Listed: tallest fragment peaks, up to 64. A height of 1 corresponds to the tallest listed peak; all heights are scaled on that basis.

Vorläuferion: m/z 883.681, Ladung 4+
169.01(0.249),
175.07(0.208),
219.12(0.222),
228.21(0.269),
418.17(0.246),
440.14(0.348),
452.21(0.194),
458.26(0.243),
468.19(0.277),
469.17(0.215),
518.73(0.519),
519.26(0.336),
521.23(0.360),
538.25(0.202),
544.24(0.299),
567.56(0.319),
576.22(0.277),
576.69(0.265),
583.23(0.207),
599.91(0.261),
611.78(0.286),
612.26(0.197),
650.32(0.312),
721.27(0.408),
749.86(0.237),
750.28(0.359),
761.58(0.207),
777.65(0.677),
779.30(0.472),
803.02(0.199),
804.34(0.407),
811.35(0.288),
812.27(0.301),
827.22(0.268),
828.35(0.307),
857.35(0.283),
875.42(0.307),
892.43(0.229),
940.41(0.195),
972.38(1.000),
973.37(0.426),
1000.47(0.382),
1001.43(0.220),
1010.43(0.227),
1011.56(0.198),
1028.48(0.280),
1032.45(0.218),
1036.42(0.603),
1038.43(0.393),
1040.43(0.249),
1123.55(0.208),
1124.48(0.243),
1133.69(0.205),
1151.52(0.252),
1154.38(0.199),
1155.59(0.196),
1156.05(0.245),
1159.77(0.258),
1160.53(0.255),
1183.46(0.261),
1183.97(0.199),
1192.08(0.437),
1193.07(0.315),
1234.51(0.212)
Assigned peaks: 175.07 [y1] | 521.23 [y4] | 650.32 [y5] | 721.27 [y6] | 1036.42 [y9] | 518.73 [y9^2] | 803.02 [y15^2] | 1032.45 [y19^2] | 1156.05 [y21^2] | 468.19 [b4] | 827.22 [b7] | 1038.43 [b9] | 1151.52 [b10] | 576.22 [b10^2] | 611.78 [b11^2] | 1192.08 [b22^2] | 1010.43 [a9]
Assignment: GC[Carbamidomethyl]LHPDM[Oxidation]PNLAFVGFVRPTIGSIPAM[Oxidation]AEMQSR (fairly confident)
PTMs: carbamidomethylation on C2, oxidation on M7 and oxidation on M26
Backbone bonds with an ion: 13 of 31
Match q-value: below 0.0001
Protein: 4-hydroxybenzoate brominase (decarboxylating) (Tery_3826, Q10Y04)
Location: 370-401
Species: Trichodesmium erythraeum

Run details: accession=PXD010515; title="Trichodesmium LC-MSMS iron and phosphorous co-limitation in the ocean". The sample was prepared from Trichodesmium erythraeum IMS101. The sample: strain: IMS101. The peptides come from proteins digested with trypsin. Instrument of acquisition: Orbitrap Fusion. Expect fragment mass errors of up to 0.5 m/z.